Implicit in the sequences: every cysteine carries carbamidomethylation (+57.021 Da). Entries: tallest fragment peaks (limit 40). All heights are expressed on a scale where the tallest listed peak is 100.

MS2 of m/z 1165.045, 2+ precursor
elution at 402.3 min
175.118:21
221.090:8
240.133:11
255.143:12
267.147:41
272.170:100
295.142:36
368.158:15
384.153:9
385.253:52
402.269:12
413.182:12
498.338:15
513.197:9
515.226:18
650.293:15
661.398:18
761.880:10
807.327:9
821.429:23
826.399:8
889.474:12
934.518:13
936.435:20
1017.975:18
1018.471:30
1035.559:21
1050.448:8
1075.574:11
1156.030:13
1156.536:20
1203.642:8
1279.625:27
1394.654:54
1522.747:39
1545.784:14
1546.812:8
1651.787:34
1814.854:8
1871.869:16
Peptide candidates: {"FFYGYEKDDETLCYIIPR": 0.99}
Chemical formula: C109H153N23O32S
Matched intensity: 88%
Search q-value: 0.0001
Source protein: FAD dependent oxidoreductase domain-containing protein (TRIADDRAFT_64116, B3S2T6)
Observed mass: 2328.075 Da
Fragment matches: 175.118 (y1), 221.090 (int YG), 255.143 (y2-17), 267.147 (a2), 272.170 (y2), 295.142 (b2), 368.158 (int FYG), 384.153 (int YGY), 385.253 (y3), 498.338 (y4), 513.197 (int YGYE), 515.226 (b4), 661.398 (y5), 761.880 (y12^2), 807.327 (b6), 821.429 (y6), 826.399 (y13^2), 934.518 (y7), 936.435 (y15^2), 1017.975 (y16^2), 1018.471 (y16^2 13C), 1035.559 (y8), 1050.448 (b8), 1156.030 (precursor-18^2), 1156.536 (precursor-17^2), 1279.625 (y10), 1394.654 (y11), 1522.747 (y12), 1651.787 (y13), 1814.854 (y14), 1871.869 (y15)

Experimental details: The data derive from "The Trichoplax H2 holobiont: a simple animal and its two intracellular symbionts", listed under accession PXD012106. The sample is from Trichoplax sp. H2. Proteins were subjected to digestion with trypsin. Instrument: Q Exactive (fragmentation by HCD).